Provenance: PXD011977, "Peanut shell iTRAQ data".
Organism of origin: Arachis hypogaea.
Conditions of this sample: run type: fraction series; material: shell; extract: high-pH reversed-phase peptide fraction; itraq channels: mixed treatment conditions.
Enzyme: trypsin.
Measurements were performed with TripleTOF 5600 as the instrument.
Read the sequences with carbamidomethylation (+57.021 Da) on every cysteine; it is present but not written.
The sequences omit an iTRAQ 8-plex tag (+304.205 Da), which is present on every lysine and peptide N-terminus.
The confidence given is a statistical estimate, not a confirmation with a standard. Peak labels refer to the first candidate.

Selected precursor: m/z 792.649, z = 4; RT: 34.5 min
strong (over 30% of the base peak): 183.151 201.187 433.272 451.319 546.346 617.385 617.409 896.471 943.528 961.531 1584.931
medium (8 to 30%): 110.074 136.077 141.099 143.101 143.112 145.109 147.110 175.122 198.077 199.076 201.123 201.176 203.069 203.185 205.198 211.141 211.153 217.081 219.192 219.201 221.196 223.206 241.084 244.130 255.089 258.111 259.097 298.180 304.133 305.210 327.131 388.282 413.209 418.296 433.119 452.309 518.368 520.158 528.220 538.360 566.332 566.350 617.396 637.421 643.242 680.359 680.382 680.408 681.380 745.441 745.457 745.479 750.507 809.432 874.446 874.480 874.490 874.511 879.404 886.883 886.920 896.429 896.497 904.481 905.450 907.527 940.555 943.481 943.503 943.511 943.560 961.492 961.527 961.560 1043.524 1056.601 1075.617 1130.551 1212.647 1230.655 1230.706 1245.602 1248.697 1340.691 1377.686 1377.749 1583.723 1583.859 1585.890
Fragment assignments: 433.119 [int SDDD] | 433.272 [b1] | 451.319 [y1] | 518.368 [a2] | 546.346 [b2] | 566.350 [y2] | 617.396 [b3] | 680.382 [y3] | 745.457 [b4] | 809.432 [y4] | 874.490 [b5] | 886.920 [y13²⁺] | 896.471 [y5] | 943.511 [b6-H2O] | 961.527 [b6] | 1043.524 [y6] | 1056.601 [b7-H2O] | 1130.551 [y7] | 1230.655 [b9-H2O] | 1245.602 [y8] | 1248.697 [b9] | 1377.749 [b10-H2O]
Candidates, best first:
* QLAQESLSSFPLSDDDSFSENDK: 0.99
Calculated monoisotopic mass: 3166.5404 Da
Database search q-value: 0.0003
Precursor neutral mass: 3166.567 Da
Residues the ladder does not order: L7-S9, P11-D15